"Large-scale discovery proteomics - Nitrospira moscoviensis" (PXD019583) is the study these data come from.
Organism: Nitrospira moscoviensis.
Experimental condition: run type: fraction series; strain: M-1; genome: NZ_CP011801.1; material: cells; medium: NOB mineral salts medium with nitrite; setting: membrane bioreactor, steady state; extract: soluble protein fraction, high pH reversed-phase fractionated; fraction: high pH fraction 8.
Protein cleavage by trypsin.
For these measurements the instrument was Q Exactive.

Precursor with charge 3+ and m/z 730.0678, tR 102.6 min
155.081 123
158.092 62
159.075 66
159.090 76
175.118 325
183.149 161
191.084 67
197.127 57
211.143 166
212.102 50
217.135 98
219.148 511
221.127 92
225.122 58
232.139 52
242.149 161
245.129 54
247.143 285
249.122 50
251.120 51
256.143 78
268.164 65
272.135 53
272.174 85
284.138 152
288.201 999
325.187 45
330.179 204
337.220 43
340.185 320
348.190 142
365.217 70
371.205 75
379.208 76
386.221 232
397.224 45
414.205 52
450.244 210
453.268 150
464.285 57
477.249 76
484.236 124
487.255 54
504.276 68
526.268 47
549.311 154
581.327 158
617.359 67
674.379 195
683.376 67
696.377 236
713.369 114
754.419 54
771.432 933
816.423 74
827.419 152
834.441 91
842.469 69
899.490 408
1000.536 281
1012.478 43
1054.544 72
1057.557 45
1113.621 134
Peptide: FVTFPLELQLTGAPGLTDIR 99%
Modifications: none
Calculated monoisotopic mass: 2187.1940 Da
Precursor error: -5.7 ppm
Share of listed intensity explained: 76%
Backbone bonds with an ion: 13 of 19
Protein match: Cation efflux system protein CzcA (czcA, A0A0K2GDU9)
Protein positions: 63-82
Peaks accounted for: {"int(PG)": 155.081, "y1-NH3": 158.092, "int(TG)": 159.075, "y1": 175.118, "int(PL-CO)": 183.149, "int(PL)": 211.143, "a2": 219.148, "int(TF-CO)": 221.127, "int(LQ)": 242.149, "int(FP)": 245.129, "b2": 247.143, "int(TF)": 249.122, "int(PGL)": 268.164, "y2": 288.201, "b3-H2O": 330.179, "int(PLE)": 340.185, "b3": 348.190, "y7++": 386.221, "y9++": 450.244, "int(PLEL)": 453.268, "b4-H2O": 477.249, "int(PGLTD)": 484.236, "int(FPLE)": 487.255, "y4": 504.276, "int(PLELQ)": 581.327, "y5": 617.359, "y6": 674.379, "y7": 771.432, "b7-H2O": 816.423, "b7": 834.441, "y8": 842.469, "y9": 899.490, "y10": 1000.536, "b9-H2O": 1057.557, "y11": 1113.621}